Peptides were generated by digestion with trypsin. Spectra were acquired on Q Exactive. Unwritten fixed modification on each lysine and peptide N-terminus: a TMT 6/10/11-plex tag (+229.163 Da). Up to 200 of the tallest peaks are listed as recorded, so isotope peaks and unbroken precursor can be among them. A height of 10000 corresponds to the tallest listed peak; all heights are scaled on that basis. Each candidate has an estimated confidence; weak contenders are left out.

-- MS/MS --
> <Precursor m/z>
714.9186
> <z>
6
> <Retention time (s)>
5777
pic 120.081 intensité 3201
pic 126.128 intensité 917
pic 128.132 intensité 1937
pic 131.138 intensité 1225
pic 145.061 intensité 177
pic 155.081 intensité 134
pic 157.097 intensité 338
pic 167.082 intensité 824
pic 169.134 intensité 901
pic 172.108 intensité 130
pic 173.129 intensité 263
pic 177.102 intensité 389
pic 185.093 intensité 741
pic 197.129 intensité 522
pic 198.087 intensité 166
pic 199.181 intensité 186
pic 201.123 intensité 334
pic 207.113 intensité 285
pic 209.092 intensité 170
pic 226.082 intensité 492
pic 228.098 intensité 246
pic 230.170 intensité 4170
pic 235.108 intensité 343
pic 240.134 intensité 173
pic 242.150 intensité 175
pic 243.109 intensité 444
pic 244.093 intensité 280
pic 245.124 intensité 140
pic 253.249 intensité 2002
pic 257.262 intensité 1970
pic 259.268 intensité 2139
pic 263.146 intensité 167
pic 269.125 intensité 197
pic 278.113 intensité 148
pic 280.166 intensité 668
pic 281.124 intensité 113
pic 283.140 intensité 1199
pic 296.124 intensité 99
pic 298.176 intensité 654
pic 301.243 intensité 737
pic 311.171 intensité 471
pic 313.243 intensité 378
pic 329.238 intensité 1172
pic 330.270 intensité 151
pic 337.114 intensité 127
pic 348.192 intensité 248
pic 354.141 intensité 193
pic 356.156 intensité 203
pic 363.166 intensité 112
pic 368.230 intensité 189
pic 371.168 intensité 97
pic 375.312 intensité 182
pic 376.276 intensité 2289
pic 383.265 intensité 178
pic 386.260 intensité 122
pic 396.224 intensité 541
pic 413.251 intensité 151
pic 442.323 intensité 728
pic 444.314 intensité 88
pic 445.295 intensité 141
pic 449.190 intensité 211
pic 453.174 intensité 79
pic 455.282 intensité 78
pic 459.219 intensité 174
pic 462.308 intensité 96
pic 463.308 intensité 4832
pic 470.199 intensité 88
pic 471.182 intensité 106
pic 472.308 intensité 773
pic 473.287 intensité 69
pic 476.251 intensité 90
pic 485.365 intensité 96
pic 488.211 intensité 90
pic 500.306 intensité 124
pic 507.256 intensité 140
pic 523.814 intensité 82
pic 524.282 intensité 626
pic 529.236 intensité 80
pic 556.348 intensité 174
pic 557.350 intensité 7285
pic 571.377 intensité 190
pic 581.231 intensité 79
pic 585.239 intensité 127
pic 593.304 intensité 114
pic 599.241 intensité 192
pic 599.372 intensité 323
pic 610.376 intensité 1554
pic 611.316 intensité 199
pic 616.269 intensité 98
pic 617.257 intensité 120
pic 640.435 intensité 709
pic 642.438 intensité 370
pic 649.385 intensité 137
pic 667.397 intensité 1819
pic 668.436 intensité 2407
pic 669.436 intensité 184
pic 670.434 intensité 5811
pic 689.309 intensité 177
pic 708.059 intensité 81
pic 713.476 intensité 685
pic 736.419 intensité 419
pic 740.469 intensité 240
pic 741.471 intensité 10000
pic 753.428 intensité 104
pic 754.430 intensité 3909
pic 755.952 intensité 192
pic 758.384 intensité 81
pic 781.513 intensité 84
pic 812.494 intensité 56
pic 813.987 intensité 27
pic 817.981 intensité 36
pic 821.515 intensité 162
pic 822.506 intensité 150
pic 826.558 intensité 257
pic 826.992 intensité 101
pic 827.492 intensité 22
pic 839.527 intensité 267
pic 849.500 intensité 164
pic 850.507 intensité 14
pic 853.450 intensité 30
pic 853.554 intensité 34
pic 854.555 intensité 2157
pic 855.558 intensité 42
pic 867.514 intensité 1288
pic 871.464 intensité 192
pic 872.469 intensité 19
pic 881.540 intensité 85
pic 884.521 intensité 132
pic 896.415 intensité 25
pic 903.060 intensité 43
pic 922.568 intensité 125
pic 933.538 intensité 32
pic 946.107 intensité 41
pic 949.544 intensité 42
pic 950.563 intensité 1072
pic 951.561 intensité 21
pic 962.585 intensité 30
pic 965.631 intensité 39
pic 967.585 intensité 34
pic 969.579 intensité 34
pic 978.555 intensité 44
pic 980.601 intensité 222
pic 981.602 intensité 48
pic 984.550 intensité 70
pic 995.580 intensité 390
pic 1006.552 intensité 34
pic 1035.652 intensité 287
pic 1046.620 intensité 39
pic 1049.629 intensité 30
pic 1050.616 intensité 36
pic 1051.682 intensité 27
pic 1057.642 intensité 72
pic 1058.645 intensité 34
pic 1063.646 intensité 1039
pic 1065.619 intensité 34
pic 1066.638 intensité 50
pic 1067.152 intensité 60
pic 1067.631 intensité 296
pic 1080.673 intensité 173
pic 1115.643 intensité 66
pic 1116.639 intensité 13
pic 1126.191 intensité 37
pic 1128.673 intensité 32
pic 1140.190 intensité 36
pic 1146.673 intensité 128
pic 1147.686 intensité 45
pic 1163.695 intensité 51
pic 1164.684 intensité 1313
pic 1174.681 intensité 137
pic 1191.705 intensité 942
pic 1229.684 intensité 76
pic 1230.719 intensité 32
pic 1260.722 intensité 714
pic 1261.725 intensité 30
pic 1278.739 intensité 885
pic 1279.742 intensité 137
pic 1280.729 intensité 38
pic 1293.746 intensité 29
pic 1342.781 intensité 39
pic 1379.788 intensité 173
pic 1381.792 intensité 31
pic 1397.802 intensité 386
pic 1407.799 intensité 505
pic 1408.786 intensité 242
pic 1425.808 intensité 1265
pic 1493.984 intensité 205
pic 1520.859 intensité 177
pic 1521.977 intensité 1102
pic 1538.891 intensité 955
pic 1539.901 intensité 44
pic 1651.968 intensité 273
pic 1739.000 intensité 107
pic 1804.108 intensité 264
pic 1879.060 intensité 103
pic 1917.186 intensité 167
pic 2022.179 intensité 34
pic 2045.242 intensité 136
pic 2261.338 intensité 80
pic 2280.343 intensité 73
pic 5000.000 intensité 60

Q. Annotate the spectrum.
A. 376.276 [y1]; 463.308 [y2]; 610.376 [y3]; 667.397 [y4]; 754.430 [y5]; 867.514 [y6]; 980.601 [y7]; 1067.631 [y8]; 1164.684 [y9]; 329.238 [b1]; 442.323 [b2]; 557.350 [b3]; 670.434 [b4]; 741.471 [b5]; 854.555 [b6]; 1521.977 [b10]; 1804.108 [b13]; 1917.186 [b14]; 2045.242 [b15]; 1066.638 [b16(2+)]; 1140.190 [b17(2+)]; 445.295 [y2-H2O]; 649.385 [y4-H2O]; 736.419 [y5-H2O]; 849.500 [y6-H2O]; 962.585 [y7-H2O]; 1049.629 [y8-H2O]; 1146.673 [y9-H2O]; 1057.642 [b16-H2O(2+)]; 2261.338 [b17-H2O]; 301.243 [a1]; 642.438 [a4]; 713.476 [a5]; 826.558 [a6]; 1493.984 [a10]; 145.061 [int SG]; 155.081 [int PG]; 157.097 [int PS-CO]; 167.082 [int PS-H2O]; 169.134 [int PV-CO]; 173.129 [int LS-CO]; 185.093 [int PS]; 197.129 [int PV]; 201.123 [int LS]; 207.113 [int SF-CO]; 235.108 [int SF]; 242.150 [int QL]; 243.109 [int QN]; 280.166 [int PSL-H2O]; 283.140 [int PGQ]; 298.176 [int PSL]; 311.171 [int PVN]; 348.192 [int SFL]; 363.166 [int QSF]; 371.168 [int QNQ]; 396.224 [int PGQL]; 444.314 [int NK-CO]; 472.308 [int NK]; 476.251 [int LQSF]; 524.282 [int PGQLQ]; 571.377 [int VNK]; 611.316 [int PGQLQS]; 822.506 [int PVNKPG]; 120.081 [F immonium]; 230.170 [cleaved tag]; 126.128 [reporter ion]; 128.132 [reporter ion]; 131.138 [reporter ion]; 850.507 [y6-H2O iso1]; 855.558 [b6 iso1]; 981.602 [y7 iso1]; 1147.686 [y9-H2O iso1]

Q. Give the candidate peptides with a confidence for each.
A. VLDLAIPVNKPGQLQSFLLSGTQNQPSLLSGFSK [0.99]

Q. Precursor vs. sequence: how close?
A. The computed m/z is 714.9156; the error is therefore +4.1 ppm.

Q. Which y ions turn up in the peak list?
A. y1, y2, y3, y4, y5, y6, y7, y8 and y9.